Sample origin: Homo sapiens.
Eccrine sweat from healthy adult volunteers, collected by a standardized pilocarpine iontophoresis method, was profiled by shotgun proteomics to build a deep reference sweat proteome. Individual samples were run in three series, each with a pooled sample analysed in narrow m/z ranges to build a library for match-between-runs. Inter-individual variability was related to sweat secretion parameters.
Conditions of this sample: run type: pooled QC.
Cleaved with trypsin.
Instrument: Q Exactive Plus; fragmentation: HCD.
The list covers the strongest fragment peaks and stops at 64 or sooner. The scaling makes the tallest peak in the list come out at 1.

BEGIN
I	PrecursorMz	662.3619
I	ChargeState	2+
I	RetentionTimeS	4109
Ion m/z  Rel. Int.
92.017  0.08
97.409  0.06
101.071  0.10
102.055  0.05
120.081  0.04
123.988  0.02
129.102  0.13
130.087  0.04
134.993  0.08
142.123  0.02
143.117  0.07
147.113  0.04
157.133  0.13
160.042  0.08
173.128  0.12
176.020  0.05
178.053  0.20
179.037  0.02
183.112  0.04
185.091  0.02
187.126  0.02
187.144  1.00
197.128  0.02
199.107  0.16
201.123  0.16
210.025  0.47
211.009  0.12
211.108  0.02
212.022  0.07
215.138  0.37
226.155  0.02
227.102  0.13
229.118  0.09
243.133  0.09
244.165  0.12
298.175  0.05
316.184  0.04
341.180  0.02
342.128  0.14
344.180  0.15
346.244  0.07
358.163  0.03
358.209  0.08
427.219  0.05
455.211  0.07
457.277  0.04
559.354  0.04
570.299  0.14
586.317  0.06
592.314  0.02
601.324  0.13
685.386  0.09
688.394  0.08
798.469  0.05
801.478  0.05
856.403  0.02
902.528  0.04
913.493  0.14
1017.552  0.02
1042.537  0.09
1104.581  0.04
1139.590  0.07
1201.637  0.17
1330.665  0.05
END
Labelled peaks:
147.11 y1 +K
244.17 y2 +P
358.21 y3 +N
457.28 y4 +V
586.32 y5 +E
685.39 y6 +V
798.47 y7 +L
913.49 y8 +D
1042.54 y9 +E
1139.59 y10 +P
570.30 y10 2+
129.10 y1-H2O
130.09 y1-NH3
226.16 y2-H2O
341.18 y3-NH3
157.13 a2
102.06 Imm-E
What it could be: {"ALPEDLVEVNPK": "99%"}
Mods: none
Molecular formula: C59H98N14O20
Theoretical neutral mass: 1322.7082 Da
Backbone bonds with an ion: 10 of 11
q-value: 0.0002
Protein: Plastin-2 (LCP1, P13796)
Location: 599-610
Species: Homo sapiens
Measured neutral mass: 1322.709 Da
Cleavage: one end was not made by the enzyme
Residues the ladder does not order: A1-L2